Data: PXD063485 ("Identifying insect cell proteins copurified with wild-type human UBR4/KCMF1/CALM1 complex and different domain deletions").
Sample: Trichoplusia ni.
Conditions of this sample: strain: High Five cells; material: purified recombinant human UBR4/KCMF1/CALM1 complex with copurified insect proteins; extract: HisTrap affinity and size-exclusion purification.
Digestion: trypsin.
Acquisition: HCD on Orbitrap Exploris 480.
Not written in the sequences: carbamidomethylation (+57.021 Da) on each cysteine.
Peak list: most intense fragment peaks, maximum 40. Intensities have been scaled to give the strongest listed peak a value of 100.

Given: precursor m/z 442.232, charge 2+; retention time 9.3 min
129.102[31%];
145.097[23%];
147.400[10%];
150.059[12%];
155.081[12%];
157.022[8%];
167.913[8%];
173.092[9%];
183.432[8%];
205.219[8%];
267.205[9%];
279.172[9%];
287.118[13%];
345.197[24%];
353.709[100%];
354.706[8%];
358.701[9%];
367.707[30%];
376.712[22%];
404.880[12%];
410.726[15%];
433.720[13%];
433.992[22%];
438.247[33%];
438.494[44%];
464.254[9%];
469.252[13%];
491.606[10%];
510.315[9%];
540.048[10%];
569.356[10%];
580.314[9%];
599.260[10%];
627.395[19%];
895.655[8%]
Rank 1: KRPQSHM (95%)
Modified residues: none | Chemical formula: C36H62N14O10S | Monoisotopic mass: 882.4494 Da | Cleavages seen: 4 of 6 | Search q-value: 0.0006 | Protein match: Spectrin beta chain, non-erythrocytic 1 isoform X1 (LOC113507246, A0A7E5WZP3) | Location: 4146-4152 | Residues whose order the peaks leave open: K1-R2, P3-Q4
Annotation: b6++ (367.707), y2 (287.118), parent-NH3++ (433.720), y1 (150.059), y5 (599.260), b4 (510.315), b6-H2O++ (358.701)